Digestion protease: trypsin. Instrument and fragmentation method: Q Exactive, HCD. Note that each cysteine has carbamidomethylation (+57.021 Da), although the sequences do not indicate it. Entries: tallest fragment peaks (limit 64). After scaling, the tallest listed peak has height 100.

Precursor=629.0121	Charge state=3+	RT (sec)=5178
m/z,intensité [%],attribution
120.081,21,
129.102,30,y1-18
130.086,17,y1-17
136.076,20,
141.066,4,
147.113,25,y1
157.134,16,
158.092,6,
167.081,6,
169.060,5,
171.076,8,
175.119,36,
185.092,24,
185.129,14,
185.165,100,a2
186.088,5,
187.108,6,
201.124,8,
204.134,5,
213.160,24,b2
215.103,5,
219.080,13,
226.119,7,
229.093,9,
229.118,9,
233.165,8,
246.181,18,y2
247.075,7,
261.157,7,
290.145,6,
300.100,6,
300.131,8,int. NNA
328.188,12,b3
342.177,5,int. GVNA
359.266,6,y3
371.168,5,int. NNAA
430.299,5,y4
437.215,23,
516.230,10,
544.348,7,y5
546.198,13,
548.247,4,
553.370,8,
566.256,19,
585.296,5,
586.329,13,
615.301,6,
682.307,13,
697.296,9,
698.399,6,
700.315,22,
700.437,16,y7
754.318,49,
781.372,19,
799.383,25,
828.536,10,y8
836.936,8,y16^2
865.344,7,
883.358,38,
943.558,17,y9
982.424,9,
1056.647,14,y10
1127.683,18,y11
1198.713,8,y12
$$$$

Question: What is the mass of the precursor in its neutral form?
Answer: In daltons, 1884.014, from (m/z − 1.00728) × 3.

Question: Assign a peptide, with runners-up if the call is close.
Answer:
* IVDMNNAAIDKGVNALVK (confidence 99%)

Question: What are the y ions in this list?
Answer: y1, y2, y3, y4, y5, y7, y8, y9, y10, y11, y12 and y16.